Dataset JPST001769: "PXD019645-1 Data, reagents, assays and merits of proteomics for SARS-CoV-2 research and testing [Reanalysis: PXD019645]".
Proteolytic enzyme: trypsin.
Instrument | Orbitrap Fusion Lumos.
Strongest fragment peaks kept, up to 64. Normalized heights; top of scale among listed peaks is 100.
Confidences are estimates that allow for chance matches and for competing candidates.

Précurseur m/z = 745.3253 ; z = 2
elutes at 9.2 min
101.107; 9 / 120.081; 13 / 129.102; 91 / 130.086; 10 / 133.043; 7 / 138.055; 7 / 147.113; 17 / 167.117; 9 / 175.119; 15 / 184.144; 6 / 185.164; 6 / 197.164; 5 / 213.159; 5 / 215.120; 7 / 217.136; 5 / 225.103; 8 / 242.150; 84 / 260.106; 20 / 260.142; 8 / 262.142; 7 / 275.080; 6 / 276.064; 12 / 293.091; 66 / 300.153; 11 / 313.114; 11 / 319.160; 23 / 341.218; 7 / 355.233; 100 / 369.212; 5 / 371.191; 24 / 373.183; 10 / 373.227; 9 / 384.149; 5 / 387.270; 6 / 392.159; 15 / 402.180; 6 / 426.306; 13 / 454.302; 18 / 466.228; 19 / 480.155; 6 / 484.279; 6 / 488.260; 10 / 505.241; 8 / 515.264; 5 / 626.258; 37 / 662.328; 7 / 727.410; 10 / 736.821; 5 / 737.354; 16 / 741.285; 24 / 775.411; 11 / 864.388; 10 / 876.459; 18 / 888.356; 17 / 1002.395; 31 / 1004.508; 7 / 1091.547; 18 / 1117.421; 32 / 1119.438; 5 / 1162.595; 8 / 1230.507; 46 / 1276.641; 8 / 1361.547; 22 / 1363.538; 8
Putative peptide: KMLDNFDC[+57.0215]FGDK (confidence 99%)
Modifications: carbamidomethylation on C8
Precursor error: -1.1 ppm
Bonds covered: 11 of 11
Measured neutral mass: 1488.636 Da
Assigned peaks: 129.102: y1-H2O, 1230.507: y10, 626.258: y5, 1117.421: y9, 1002.395: y8, 741.285: y6, 319.160: y3, 1361.547: y11, 466.228: y4, 147.113: y1, 888.356: y7, 120.081: F immonium, 864.388: b7, 130.086: y1-NH3, 101.107: a1, 373.227: b3, 260.142: b2, 262.142: y2, 133.043: C(cam) immonium, 480.155: int. DC[+57.0215]FG